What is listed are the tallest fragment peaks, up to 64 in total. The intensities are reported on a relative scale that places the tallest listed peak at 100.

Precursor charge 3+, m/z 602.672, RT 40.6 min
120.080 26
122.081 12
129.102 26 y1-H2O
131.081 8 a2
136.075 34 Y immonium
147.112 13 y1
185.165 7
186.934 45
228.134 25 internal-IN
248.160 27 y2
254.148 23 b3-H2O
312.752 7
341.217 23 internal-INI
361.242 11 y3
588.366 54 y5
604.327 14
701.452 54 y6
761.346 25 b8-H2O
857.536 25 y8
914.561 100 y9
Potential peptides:
  ASLYGSEAIGGVINIITK 90%
Monoisotopic mass: 1804.9935 Da
Explained intensity: 80%
Cleavages seen: 7 of 17
Protein match: Vitamin B12 transporter BtuB (btuB, Q9KVI9)
Location: 137-154
Protein's organism: Vibrio cholerae
Observed mass: 1804.994 Da

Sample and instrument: Origin (species): Vibrio cholerae O1 biovar El Tor str. N16961. Anti-FLAG co-immunoprecipitation from mid-log LB cultures; SP3 cleanup, reduction, alkylation, trypsin digestion; nanoLC on Acclaim PepMap C18 (50 cm) coupled to Q Exactive Plus; Proteome Discoverer SequestHT search. The sample: material: cell lysate immunoprecipitate; genotype: wild type with empty vector control; treatment: anti-FLAG pull-down; medium: LB; time: mid-log phase. The digesting enzyme was trypsin. Instrument used: Q Exactive Plus. Fragmentation used: HCD.